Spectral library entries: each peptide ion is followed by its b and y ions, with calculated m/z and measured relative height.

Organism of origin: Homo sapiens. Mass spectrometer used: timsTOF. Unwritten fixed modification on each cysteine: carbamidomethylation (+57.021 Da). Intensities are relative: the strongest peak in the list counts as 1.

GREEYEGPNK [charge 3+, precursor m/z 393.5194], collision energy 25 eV
(764.321,0.22) [b6]
(707.336,0.31) [y6]
(635.278,0.50) [b5]
(544.273,0.29) [y5]
(472.215,1.00) [b4]
(415.230,0.53) [y4]
(358.208,0.32) [y3]
(343.172,0.34) [b3]
(214.130,0.39) [b2]

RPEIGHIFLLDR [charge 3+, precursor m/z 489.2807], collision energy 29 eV
(950.521,0.14) [b8]
(913.525,0.13) [y7]
(803.452,0.28) [b7]
(776.466,1.00) [y6]
(690.368,0.73) [b6]
(663.382,0.73) [y5]
(655.367,0.33) [y11²⁺]
(646.362,0.15) [b11²⁺]
(553.309,0.52) [b5]
(532.306,0.13) [b9²⁺]
(516.314,0.38) [y4]
(496.288,0.24) [b4]
(475.764,0.44) [b8²⁺]
(457.266,0.33) [y7²⁺]
(403.230,0.15) [y3]
(402.230,0.46) [b7²⁺]
(388.737,0.54) [y6²⁺]
(383.204,0.15) [b3]
(345.688,0.35) [b6²⁺]
(332.195,0.73) [y5²⁺]
(290.146,0.24) [y2]
(254.161,0.26) [b2]

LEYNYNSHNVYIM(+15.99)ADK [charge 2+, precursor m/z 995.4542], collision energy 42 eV
(1307.605,0.45) [y11]
(1106.530,0.70) [y9]
(683.304,0.21) [b5]
(593.296,0.39) [y5]
(480.212,1.00) [y4]

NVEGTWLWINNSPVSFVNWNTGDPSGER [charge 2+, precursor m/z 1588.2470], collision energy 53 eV
(1478.666,0.42) [y13]
(1232.529,0.29) [y11]
(1099.557,0.29) [b9]
(818.364,0.77) [y8]
(800.394,0.39) [b7]
(687.310,0.46) [b6]
(545.268,1.00) [y5]
(501.230,0.44) [b5]